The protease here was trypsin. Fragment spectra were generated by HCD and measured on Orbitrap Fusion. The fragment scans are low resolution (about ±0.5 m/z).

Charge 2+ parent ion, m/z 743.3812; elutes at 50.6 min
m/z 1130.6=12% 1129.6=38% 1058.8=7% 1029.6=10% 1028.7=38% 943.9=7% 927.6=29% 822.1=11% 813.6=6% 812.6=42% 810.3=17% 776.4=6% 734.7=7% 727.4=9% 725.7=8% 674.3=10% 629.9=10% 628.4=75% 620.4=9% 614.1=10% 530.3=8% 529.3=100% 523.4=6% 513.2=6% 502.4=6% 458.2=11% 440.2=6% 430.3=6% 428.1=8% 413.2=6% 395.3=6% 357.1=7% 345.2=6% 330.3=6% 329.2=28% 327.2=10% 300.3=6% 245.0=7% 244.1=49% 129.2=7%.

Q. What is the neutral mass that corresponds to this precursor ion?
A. In daltons, 1484.748, from (m/z − 1.00728) × 2.

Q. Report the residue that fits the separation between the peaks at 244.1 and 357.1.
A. Taking the difference yields 113.0, in agreement with leucine or isoleucine (L/I), residue mass 113.1.

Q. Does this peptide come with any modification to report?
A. Negative.

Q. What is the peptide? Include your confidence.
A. AGDITTDAIVPAGER, near certain, 99%

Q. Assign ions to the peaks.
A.
b2	129.2
b3	244.1
a4	329.2
b4	357.1
a5	430.3
b5-18	440.2
b5	458.2
y5	529.3
y5 M+1	530.3
y6	628.4
b7	674.3
b8-18	727.4
y8	812.6
y8 M+1	813.6
y9	927.6
y10	1028.7
y10 M+1	1029.6
y11	1129.6
y11 M+1	1130.6